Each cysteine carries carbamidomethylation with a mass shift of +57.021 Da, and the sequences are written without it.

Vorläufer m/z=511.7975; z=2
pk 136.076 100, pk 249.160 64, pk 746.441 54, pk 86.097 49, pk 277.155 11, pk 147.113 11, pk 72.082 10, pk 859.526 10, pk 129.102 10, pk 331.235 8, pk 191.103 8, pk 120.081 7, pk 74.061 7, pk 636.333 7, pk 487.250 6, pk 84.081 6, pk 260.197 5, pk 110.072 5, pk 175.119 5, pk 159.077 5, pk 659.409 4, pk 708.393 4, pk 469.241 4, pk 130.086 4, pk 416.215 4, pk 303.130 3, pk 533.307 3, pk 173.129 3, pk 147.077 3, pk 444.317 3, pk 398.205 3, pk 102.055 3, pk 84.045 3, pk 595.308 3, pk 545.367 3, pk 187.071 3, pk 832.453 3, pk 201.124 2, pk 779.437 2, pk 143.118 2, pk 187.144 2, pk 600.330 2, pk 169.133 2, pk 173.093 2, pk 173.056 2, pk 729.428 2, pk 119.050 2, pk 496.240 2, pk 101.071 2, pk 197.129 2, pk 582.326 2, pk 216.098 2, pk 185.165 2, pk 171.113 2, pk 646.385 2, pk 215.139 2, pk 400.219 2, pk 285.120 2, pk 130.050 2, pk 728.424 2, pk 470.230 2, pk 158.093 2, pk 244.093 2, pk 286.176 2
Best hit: YLSNTLALK
P(correct): 99%
PTMs: none
Error: -0.3 ppm
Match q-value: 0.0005
Neutral mass: 1021.580 Da
Interpreted peaks:
147.11  y1
260.20  y2
331.24  y3
444.32  y4
545.37  y5
659.41  y6
746.44  y7
859.53  y8
277.16  b2
129.10  y1-H2O
130.09  y1-NH3
728.42  y7-H2O
249.16  a2
173.13  int(LS-CO)
187.14  int(TL-CO)
197.13  int(TL-H2O)
201.12  int(LS)
215.14  int(TL)
216.10  int(NT)
285.12  int(SNT-H2O)
286.18  int(TLA)
303.13  int(SNT)
400.22  int(NTLA)
416.22  int(LSNT)
74.06  immonium T
84.08  immonium K-NH3
86.10  immonium L/I
136.08  immonium Y

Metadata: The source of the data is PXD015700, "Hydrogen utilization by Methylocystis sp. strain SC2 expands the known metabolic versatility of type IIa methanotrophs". Biological source: Methylocystis hydrogenophila. Sample conditions: strain: SC2; material: cells. Digestion enzyme: trypsin. These spectra were measured on Q Exactive.